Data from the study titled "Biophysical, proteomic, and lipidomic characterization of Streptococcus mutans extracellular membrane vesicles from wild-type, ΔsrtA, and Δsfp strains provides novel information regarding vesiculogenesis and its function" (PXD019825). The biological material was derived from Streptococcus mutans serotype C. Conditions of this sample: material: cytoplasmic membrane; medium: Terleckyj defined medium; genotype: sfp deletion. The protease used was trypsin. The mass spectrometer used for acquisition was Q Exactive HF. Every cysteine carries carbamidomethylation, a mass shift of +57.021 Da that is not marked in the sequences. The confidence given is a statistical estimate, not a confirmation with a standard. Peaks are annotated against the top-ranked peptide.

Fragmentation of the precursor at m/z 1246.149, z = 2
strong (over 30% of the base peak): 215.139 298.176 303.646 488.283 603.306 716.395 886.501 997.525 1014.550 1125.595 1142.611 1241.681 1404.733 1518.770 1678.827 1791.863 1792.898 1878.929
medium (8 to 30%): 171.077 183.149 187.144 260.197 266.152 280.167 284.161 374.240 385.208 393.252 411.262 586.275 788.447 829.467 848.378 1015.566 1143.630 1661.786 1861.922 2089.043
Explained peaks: 886.501 y8+, 716.395 y6+, 603.306 y5+, 1142.611 y10+, 1241.681 y11+, 1678.827 y14+, 1125.595 y10-NH3+, 1878.929 y16+, 488.283 y4+, 1518.770 y13+, 997.525 y9-NH3+, 298.176 int. PLS, 1014.550 y9+, 215.139 b2+, 1404.733 y12+, 2089.043 y18+, 1861.922 y16-NH3+, 374.240 y3+, 829.467 y7+, 1661.786 y14-NH3+, 385.208 b4-H2O+, 187.144 a2+, 284.161 b3-H2O+, 586.275 y5-NH3+, 260.197 y2+
Rank 1: LTSTPLSLCNYVQQGIIDNNIK
Confidence: 99%
Modified residues: only the fixed ones; Formula: C108H179N29O36S; Calculated mass: 2490.2788 Da; Explained intensity: 79%; Backbone bonds with an ion: 16 of 21; Protein: VTC domain-containing protein (SMU_1945, Q8DS84); Species: Streptococcus mutans; Neutral mass: 2490.283 Da